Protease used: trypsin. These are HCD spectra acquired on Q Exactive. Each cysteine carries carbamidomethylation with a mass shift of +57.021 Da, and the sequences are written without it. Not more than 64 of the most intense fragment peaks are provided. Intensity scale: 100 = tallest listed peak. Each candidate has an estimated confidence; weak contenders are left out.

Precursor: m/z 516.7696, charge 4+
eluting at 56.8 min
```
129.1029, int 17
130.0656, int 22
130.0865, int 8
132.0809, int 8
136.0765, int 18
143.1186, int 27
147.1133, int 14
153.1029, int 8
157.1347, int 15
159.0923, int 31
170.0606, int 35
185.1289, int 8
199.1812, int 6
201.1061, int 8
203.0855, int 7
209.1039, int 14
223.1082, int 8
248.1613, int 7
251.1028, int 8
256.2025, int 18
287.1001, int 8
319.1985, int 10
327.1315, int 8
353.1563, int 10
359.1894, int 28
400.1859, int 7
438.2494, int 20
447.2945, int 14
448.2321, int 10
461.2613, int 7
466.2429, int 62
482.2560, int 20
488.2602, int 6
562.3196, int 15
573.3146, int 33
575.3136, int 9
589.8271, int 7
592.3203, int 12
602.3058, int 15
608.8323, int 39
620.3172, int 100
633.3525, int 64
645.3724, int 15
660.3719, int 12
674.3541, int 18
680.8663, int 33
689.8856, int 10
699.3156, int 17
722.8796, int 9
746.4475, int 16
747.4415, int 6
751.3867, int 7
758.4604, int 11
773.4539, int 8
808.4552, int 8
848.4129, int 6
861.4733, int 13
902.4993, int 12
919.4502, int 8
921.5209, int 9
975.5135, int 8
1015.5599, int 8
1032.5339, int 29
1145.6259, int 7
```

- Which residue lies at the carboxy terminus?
  Lysine, K.

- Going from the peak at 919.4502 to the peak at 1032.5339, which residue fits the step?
  The gap amounts to 113.0837; the matching residue is leucine or isoleucine (L/I) at residue mass 113.0841.

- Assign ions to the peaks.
  147.1133,y1+ +K
248.1613,y2+ +T
319.1985,y3+ +A
447.2945,y4+ +K
562.3196,y5+ +D
746.4475,y7+ +LA
861.4733,y8+ +D
975.5135,y9+ +N
488.2602,y9++
1145.6259,y11+ +LG
573.3146,y11++
608.8323,y12++ +A
674.3541,y13++ +M
722.8796,y14++ +P
482.2560,y14+++
751.3867,y15++ +G
209.1039,b2+ +AH
353.1563,b4+ +SG
466.2429,b5+ +L
620.3172,b7+ +PG
359.1894,b8++ +P
848.4129,b9+ +M
919.4502,b10+ +A
1032.5339,b11+ +L
602.3058,b13++ +GN
129.1029,y1-H2O+
130.0865,y1-NH3+
448.2321,b5-H2O+
438.2494,a5+
592.3203,a7+
157.1347,internal-AL-CO
185.1289,internal-AL
203.0855,internal-MA
287.1001,internal-GND
400.1859,internal-LGND

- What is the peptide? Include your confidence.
  AHSGLPGPMALGNDLADKATK
Reliability: 0.99